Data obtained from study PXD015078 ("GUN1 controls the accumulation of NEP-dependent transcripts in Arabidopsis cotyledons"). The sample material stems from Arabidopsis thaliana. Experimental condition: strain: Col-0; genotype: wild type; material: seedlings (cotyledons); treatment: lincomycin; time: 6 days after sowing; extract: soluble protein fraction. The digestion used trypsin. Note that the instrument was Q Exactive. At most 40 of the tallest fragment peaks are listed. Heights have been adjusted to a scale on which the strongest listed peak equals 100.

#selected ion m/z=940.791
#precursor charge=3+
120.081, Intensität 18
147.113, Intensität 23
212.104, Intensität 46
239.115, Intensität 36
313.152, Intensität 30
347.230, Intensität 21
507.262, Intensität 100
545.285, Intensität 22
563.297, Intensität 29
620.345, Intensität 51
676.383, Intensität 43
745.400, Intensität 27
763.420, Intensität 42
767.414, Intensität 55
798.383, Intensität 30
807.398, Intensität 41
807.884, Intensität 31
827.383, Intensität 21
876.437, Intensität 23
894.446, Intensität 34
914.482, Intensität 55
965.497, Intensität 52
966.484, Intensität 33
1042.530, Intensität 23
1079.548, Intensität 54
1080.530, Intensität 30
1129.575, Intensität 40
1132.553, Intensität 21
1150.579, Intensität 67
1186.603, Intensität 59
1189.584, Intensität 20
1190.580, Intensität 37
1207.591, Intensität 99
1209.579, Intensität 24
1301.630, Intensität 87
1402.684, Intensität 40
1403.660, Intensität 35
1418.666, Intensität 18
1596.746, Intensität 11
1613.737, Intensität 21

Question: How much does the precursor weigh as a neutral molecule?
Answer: A neutral mass of 2819.351 Da follows from (m/z − 1.00728) × 3.

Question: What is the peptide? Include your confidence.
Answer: HTGPGILSMANAGPNTN[Deamidated]GSQFFIC[Carbamidomethyl]TVK
Confidence in the match: very high

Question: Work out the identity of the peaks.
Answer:
120.081 imm(F)
147.113 y1
212.104 internal PN
239.115 b2
313.152 internal PNT
347.230 y3
507.262 y4
545.285 b6-H2O
563.297 b6
620.345 y5
676.383 b7
745.400 b8-H2O
763.420 b8
767.414 y6
798.383 y14-H2O²⁺
807.398 y14²⁺
827.383 y15-NH3²⁺
876.437 b9-H2O
894.446 b9
914.482 y7
965.497 b10
1042.530 y8
1079.548 b11
1129.575 y9
1132.553 b12-H2O
1150.579 b12
1186.603 y10
1189.584 b13-H2O
1190.580 b13-NH3
1207.591 b13
1301.630 y11
1402.684 y12
1418.666 b15
1596.746 y14-NH3
1613.737 y14

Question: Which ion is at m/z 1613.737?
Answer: The signal at m/z 1613.737 is annotated y14: the last 14 residues (PNTNGSQFFICTVK), charge 1+.

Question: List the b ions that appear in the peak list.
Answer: b2, b6, b7, b8, b9, b10, b11, b12, b13 and b15.

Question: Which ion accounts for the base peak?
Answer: m/z 507.262, ion y4, the last 4 residues (CTVK), charge 1+.